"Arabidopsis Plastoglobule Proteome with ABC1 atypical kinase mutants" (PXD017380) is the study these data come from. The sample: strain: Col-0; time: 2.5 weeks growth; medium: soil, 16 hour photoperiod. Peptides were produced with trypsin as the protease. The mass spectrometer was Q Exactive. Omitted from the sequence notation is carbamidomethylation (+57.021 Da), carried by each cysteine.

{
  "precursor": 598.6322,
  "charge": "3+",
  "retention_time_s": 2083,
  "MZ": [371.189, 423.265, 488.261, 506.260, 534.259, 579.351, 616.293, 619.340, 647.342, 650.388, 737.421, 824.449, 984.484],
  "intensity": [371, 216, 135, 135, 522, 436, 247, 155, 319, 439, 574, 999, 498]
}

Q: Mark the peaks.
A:
* 423.27 = y3 +YLK
* 579.35 = y5 +GV
* 650.39 = y6 +A
* 737.42 = y7 +S
* 824.45 = y8 +S
* 984.48 = y9 +C
* 371.19 = b3 +LEQ
* 534.26 = b4 +Y
* 647.34 = b5 +I
* 506.26 = a4

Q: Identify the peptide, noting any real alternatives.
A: {"LEQYIYCSSAGVYLK": "almost certain"}